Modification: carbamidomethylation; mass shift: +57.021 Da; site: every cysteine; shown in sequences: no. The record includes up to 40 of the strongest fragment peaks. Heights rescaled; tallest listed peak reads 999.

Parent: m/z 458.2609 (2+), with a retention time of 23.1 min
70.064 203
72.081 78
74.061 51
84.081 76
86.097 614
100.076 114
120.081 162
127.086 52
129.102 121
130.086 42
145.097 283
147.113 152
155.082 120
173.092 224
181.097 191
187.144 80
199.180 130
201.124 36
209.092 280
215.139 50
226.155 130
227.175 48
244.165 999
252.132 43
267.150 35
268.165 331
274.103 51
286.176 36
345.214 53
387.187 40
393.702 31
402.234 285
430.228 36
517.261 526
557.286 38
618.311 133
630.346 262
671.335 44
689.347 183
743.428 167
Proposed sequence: ATLLSADPK
Confidence in the match: 99%
Could also be: none close
Modified residues: none
Chemical formula: C40H70N10O14
Monoisotopic mass: 914.5073 Da
Bond coverage: 6 of 8
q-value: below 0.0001
Source protein: Carnitine O-acetyltransferase, mitochondrial (SMACR_01845, A0A8S9A5W8)
Organism: Sordaria macrospora
Precursor neutral mass: 914.507 Da
Peak assignments:
244.165 y2
86.097 immonium L/I
517.261 y5
268.165 b3-18
145.097 a2
630.346 y6
173.092 b2
70.064 immonium P
743.428 y7
147.113 y1
199.180 internal LL-28
226.155 y2-18
129.102 y1-18
155.082 b2-18
187.144 internal TL-28
84.081 immonium K-17
74.061 immonium T
274.103 internal SAD
215.139 internal TL
227.175 internal LL
130.086 y1-17
387.187 internal LSAD
286.176 b3
201.124 internal LS
430.228 y4

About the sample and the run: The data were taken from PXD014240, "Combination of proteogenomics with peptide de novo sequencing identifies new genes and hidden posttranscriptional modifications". The sample is from Sordaria macrospora. Conditions of this sample: strain: R19027 (wild type); genotype: wild type; genome: PRJNA391581; material: mycelium; time: 7 days; medium: BMM liquid medium; method: trypsin digestion, pH 8. Digestion enzyme: trypsin.